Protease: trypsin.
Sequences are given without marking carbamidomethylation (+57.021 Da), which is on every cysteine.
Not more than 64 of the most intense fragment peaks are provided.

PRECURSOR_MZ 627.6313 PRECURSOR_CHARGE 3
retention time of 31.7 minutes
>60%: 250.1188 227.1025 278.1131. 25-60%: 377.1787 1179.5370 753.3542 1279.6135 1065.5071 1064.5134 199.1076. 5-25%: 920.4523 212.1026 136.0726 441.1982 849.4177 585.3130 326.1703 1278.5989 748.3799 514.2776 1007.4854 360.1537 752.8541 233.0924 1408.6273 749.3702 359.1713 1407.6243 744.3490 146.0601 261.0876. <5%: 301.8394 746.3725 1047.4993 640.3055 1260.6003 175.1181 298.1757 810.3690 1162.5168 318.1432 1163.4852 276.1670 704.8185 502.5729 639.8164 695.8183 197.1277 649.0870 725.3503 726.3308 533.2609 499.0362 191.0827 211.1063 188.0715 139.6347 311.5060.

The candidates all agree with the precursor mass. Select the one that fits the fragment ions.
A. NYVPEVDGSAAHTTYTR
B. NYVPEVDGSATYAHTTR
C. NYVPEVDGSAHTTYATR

B
Matched b and y ion counts: 13 for A, 16 for B and 13 for C.

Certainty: 0.99
Ions assigned:
mz,ion
175.12,y(1)
197.13,VP internal
199.11,PE-28 internal
227.10,PE internal
250.12,a(2)
261.09,b(2)-17
276.17,y(2)
278.11,b(2)
326.17,VPE internal
359.17,b(3)-18
360.15,b(3)-17
377.18,b(3)
441.20,PEVD internal
514.28,y(4)
585.31,y(5)
639.82,y(12)^2
695.82,y(13)-17^2
744.35,y(14)-17^2
748.38,y(6)
752.85,y(14)^2
849.42,y(7)
920.45,y(8)
1007.49,y(9)
1047.50,y(10)-17
1064.51,y(10)
1162.52,y(11)-17
1179.54,y(11)
1260.60,y(12)-18
1278.60,y(12)
1407.62,y(13)
1408.63,y(13) 13C